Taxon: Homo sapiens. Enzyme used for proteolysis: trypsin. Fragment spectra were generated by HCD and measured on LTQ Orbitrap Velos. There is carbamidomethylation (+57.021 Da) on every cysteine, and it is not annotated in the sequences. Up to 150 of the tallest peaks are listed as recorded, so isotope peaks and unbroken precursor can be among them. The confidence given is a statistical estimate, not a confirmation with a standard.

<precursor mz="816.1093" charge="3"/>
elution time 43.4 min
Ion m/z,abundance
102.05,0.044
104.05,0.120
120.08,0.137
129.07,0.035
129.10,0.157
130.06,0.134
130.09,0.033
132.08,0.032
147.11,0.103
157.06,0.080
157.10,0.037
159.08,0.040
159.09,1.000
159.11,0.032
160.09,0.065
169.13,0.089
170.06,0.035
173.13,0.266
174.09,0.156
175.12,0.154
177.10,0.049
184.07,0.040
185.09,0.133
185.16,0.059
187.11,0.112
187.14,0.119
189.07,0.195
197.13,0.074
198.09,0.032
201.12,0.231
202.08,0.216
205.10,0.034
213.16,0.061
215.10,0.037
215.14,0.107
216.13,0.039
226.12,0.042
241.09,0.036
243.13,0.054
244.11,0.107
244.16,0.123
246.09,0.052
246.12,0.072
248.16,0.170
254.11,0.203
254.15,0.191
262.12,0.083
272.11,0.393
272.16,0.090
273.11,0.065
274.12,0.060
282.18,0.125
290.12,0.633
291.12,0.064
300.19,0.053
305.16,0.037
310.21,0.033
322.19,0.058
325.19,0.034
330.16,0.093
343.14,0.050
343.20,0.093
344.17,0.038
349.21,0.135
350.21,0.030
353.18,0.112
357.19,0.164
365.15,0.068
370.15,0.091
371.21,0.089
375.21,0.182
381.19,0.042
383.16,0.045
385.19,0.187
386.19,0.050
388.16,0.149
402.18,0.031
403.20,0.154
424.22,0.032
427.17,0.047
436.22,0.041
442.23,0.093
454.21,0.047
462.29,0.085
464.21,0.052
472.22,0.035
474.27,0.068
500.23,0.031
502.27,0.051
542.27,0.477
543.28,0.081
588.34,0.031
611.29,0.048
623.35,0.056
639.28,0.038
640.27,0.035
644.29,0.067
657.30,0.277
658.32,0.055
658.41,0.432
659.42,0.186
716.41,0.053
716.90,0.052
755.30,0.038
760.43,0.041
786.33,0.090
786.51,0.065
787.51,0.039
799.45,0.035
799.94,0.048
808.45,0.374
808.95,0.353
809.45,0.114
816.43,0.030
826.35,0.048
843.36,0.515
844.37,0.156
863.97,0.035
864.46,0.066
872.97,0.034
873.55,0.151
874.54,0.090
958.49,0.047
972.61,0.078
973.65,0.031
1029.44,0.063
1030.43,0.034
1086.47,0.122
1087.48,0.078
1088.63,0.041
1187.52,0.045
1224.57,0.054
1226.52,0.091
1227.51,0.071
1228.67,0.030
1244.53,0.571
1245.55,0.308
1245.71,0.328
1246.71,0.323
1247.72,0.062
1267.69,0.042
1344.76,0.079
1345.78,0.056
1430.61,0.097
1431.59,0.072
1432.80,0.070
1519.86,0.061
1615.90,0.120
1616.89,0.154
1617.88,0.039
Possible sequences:
1. MGTLVSLEPSSVASDVSKPVLTTK: 0.99
Mods: none | Chemical formula: C106H184N26O37S | Monoisotopic mass: 2445.3036 Da | Explained intensity: 39% | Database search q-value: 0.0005 | Source protein: Proteasome assembly chaperone 3 (PSMG3, Q9BT73) | Position in protein: 42-65 | Organism: Homo sapiens
Fragment ions: y(1) 147.11, y(2) 248.16, y(3) 349.21, y(4) 462.29, y(6) 658.41, y(7) 786.51, y(8) 873.55, y(9) 972.61, y(12) 1245.71, y(12)^2 623.35, y(13) 1344.76, y(14)^2 716.41, y(16) 1615.90, y(16)^2 808.45, y(17)^2 872.97, b(2) 189.07, b(3) 290.12, b(4) 403.20, b(5) 502.27, y(1)-18 129.10, y(1)-17 130.09, y(12)-17 1228.67, y(16)-18^2 799.45, y(16)-17^2 799.94, y(17)-18^2 863.97, y(17)-17^2 864.46, b(3)-18 272.11, b(4)-18 385.19, a(3) 262.12, a(4) 375.21, a(5) 474.27, GTL-18 internal 254.15, GTL internal 272.16, LVS-18 internal 282.18, LVS internal 300.19, PVL internal 310.21, SLE internal 330.16, PSSVA internal 442.23, Imm-E 102.05, Imm-M 104.05, b(3)-18 M+1 273.11, b(3) M+1 291.12, y(3) M+1 350.21, b(4)-18 M+1 386.19, y(6) M+1 659.42, y(16)^2 M+1 808.95, y(16)^2 M+2 809.45, y(12) M+1 1246.71